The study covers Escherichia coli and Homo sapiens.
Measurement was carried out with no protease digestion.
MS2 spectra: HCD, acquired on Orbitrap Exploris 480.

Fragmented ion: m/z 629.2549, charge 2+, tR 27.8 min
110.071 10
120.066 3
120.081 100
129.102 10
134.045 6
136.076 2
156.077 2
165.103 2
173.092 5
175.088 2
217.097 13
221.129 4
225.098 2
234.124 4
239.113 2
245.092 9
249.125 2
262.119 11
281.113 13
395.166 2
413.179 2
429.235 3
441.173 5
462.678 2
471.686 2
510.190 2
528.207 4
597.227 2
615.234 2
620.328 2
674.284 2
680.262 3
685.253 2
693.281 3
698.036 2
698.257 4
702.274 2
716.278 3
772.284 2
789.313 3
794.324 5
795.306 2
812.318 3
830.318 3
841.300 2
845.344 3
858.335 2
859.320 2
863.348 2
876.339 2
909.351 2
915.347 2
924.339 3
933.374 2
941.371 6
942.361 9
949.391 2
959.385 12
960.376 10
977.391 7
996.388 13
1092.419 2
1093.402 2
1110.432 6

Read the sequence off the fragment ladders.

Precursor neutral mass is 1256.495 Da (m/z 629.2549, charge state 2+).

y series, C-terminal end first, starting from the mass of water plus a proton (19.018):
y1 134.045: +115.027 = D
y2 281.113: +147.068 = F
y? 693.281: +412.168 = unidentified residues
y? 794.324: +101.043 = T
y? 909.351: +115.027 = D
y? 996.388: +87.037 = S
y? 1110.432: +114.044 = N
What remains between the final y ion and the whole peptide (MH+)? 147.07 = F

b ladder from the N-terminus, baseline proton = 1.007:
b2 262.119: +261.112 = perhaps F + N (order unknown)
b? 702.274: +440.155 = unidentified residues
b? 789.313: +87.039 = S
b? 876.339: +87.026 = S
b? 977.391: +101.052 = T
What is left from the last b ion to MH+ less water: 262.10 = perhaps D + F, or M + M (order unknown)

The complement of y 693.281 lies 137.05 from b 702.274: H

Assigned peptide FNSDTHSSTFD, theoretical mass 1256.495 Da.

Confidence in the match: 0.99
Marked peaks: 134.045 -> y1 +D | 281.113 -> y2 +F | 693.281 -> y6 | 794.324 -> y7 +T | 909.351 -> y8 +D | 996.388 -> y9 +S | 1110.432 -> y10 +N | 262.119 -> b2 +FN | 702.274 -> b6 | 789.313 -> b7 +S | 395.166 -> b7++ | 876.339 -> b8 +S | 977.391 -> b9 +T | 1092.419 -> y10-H2O | 1093.402 -> y10-NH3 | 245.092 -> b2-NH3 | 685.253 -> b6-NH3 | 772.284 -> b7-NH3 | 858.335 -> b8-H2O | 859.320 -> b8-NH3 | 959.385 -> b9-H2O | 960.376 -> b9-NH3 | 234.124 -> a2 | 674.284 -> a6 | 949.391 -> a9 | 221.129 -> int TF-CO | 225.098 -> int HS | 239.113 -> int TH | 249.125 -> int TF | 413.179 -> int THSS | 441.173 -> int SDTH | 110.071 -> H immonium | 120.081 -> F immonium